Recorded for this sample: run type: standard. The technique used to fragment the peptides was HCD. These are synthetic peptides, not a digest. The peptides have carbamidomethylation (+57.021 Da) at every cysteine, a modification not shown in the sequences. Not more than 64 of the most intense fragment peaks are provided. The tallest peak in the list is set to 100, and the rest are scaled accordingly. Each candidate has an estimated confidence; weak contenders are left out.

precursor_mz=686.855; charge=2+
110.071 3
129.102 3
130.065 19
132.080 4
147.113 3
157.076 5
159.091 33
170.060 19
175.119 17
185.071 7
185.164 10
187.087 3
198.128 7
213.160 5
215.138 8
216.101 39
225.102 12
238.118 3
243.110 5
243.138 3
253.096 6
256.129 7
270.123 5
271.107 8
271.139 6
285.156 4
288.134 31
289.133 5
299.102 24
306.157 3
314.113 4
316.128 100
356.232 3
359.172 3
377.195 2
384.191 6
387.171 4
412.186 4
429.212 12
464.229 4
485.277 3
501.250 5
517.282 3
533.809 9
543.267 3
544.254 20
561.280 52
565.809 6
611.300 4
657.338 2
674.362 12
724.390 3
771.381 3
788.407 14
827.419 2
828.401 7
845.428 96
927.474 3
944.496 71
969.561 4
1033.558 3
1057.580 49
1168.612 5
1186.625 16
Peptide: WEIVGNLPSAMR, confident
Formula: C61H97N17O17S; Bond coverage: 11 of 11; Residues the ladder does not order: none
Assignments:
175.12 → y_1
306.16 → y_2
377.20 → y_3
464.23 → y_4
561.28 → y_5
674.36 → y_6
788.41 → y_7
845.43 → y_8
944.50 → y_9
1057.58 → y_10
1186.63 → y_11
316.13 → b_2
429.21 → b_3
289.13 → y_2-NH3
543.27 → y_5-H2O
544.25 → y_5-NH3
657.34 → y_6-NH3
771.38 → y_7-NH3
827.42 → y_8-H2O
828.40 → y_8-NH3
927.47 → y_9-NH3
1168.61 → y_11-H2O
288.13 → a_2
185.16 → internal IV-CO
213.16 → internal IV
238.12 → internal PSA-H2O
256.13 → internal PSA
271.14 → internal VGN
285.16 → internal GNL
387.17 → internal PSAM
159.09 → immonium W